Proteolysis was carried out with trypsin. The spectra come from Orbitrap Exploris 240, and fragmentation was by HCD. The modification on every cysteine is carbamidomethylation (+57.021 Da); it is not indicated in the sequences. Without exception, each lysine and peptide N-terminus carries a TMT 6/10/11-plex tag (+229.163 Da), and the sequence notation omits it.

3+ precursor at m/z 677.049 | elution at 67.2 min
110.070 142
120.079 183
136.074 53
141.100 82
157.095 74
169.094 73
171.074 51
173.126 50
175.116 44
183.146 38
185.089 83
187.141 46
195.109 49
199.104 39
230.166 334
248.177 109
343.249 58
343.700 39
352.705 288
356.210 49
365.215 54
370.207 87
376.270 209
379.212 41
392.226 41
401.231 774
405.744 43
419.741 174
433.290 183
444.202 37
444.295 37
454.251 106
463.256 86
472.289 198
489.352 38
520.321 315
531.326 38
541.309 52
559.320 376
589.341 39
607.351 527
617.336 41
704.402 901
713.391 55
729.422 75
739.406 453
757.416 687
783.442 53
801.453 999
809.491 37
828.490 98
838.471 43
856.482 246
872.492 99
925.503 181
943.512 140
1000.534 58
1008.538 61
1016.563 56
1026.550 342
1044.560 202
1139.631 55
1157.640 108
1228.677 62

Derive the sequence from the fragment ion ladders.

Precursor m/z 677.049, charge 3+, neutral mass 2028.125 Da.

y ladder, starting at 19.018 for water plus a proton, read from the C-terminus:
y1 376.270: +357.252 = K(+229.16)
y2 433.290: +57.020 = G
y3 520.321: +87.031 = S
y4 607.351: +87.030 = S
y5 704.402: +97.051 = P
y6 801.453: +97.051 = P
y7 872.492: +71.039 = A
From the end of the y ladder to the whole peptide (MH+): 1156.64 = residues not identified by this step

b-ion ladder, read starting at the N-terminus, from a single proton (1.007):
b1 343.249: +342.242 = L/I with the terminal +229.16
b2 472.289: +129.040 = E
b3 559.320: +87.031 = S
b5 757.416: +198.096 = a gap (could be P + T, in either order)
b6 856.482: +99.066 = V
b7 943.512: +87.030 = S
b8 1044.560: +101.048 = T
b9 1157.640: +113.080 = L/I
b10 1228.677: +71.037 = A

Combined: LES<198.096>VSTLAPPSSGK. These steps give only the mass of each gap. L = Leu or Ile.

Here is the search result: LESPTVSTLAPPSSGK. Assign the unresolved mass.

198.096: PT, 198.100 by calculation
Its calculated mass is 2028.151 Da, and the precursor gives 2028.125.

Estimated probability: 99%
Annotated peaks:
  801.453 y6
  704.402 y5
  401.231 y6++
  757.416 b5
  607.351 y4
  739.406 b5-H2O
  559.320 b3
  1026.550 b8-H2O
  230.166 tag ion
  520.321 y3
  352.705 y5++
  856.482 b6
  376.270 y1
  1044.560 b8
  472.289 b2
  433.290 y2
  925.503 b7-H2O
  943.512 b7
  1157.640 b9
  872.492 y7
  828.490 a6
  185.089 int. SP
  141.100 int. AP-CO
  729.422 a5
  157.095 int. SP-CO
  169.094 int. AP
  1228.677 b10
  343.249 b1
  1016.563 a8
  1139.631 b9-H2O
  783.442 y6-H2O
  541.309 b3-H2O
  195.109 int. PP
  838.471 b6-H2O
  392.226 y6-H2O++
  199.104 int. PT
  343.700 y5-H2O++
  589.341 y4-H2O
  531.326 a3
  444.295 a2